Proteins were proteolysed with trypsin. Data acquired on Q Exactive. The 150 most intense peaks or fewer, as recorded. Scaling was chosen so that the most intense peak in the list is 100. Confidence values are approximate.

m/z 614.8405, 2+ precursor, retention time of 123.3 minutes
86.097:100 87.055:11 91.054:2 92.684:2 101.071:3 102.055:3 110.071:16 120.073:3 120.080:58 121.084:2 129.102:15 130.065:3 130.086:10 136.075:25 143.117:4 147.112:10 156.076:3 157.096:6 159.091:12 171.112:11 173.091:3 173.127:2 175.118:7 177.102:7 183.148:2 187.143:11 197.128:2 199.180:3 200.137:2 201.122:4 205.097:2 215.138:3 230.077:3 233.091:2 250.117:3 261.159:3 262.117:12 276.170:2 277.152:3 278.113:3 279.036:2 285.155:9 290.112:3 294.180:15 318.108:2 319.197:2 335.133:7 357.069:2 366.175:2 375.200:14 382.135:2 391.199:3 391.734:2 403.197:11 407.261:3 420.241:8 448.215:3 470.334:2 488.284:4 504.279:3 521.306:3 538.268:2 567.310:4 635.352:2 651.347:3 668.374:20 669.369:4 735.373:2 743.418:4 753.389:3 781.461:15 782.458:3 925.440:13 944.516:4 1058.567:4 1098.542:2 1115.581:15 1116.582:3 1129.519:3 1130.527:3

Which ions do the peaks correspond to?
147.112 y1 +K, 294.180 y2 +F, 407.261 y3 +I, 521.306 y4 +N, 668.374 y5 +F, 781.461 y6 +L, 944.516 y7 +Y, 1058.567 y8 +N, 1115.581 y9 +G, 171.112 b2 +IG, 285.155 b3 +N, 448.215 b4 +Y, 129.102 y1-H2O, 130.086 y1-NH3, 276.170 y2-H2O, 277.152 y2-NH3, 504.279 y4-NH3, 651.347 y5-NH3, 143.117 a2, 250.117 internal NY-CO, 261.159 internal LF, 262.117 internal FN, 278.113 internal NY, 335.133 internal GNY, 375.200 internal LFN, 391.199 internal NYL, 488.284 internal LFNI, 538.268 internal NYLF, 86.097 immonium L/I, 87.055 immonium N, 120.080 immonium F, 136.075 immonium Y, 121.084 immonium F isotope, 782.458 y6 isotope, 1116.582 y9 isotope

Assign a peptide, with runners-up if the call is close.
IGNYLFNIFK (confidence 0.99)
Probable second peptide in the scan: VGFGDWFTATK, charge 2, m/z 614.80; its peaks: 157.096 b2, 319.197 y3, 420.241 y4, 567.310 y5, 753.389 y6, 925.440 y8, 1129.519 y10